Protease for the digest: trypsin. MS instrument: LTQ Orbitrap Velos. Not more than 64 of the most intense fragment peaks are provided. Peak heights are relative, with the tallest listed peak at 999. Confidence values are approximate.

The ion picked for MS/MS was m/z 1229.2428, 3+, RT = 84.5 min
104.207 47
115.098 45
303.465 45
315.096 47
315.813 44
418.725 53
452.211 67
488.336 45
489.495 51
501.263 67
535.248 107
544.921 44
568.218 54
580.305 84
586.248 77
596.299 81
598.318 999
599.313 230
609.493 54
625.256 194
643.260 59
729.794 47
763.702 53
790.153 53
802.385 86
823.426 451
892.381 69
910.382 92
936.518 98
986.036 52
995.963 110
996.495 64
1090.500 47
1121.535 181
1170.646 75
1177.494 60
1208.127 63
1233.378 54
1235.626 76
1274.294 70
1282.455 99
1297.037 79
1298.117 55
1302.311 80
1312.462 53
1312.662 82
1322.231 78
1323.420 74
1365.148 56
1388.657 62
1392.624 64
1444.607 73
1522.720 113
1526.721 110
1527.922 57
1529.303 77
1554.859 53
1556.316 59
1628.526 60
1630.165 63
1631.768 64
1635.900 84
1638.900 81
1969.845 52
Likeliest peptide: TGDSGPAGPP[+15.9949]GP[+15.9949]PGP[+15.9949]PGPPGPPSGGYDFSFLPQPPQEK [0.10]; else TGDSGPAGP[+15.9949]PGPP[+15.9949]GP[+15.9949]PGPPGPPSGGYDFSFLPQPPQEK [0.10]; else TGDSGPAGP[+15.9949]PGP[+15.9949]PGPP[+15.9949]GPPGPPSGGYDFSFLPQPPQEK [0.10]; else something unlisted [0.70]
Fragment ions, assuming the first:
int(PPQE)	452.211
y4	501.263
int(PP[+15.9949]GP[+15.9949]PG)	535.248
y5-H2O	580.305
b7	586.248
y5	598.318
b8-H2O	625.256
b8	643.260
y7	823.426
b11-H2O	892.381
b11	910.382
y8	936.518
y18++	995.963
y21++	1121.535
b14	1177.494
y27++	1388.657
b17	1444.607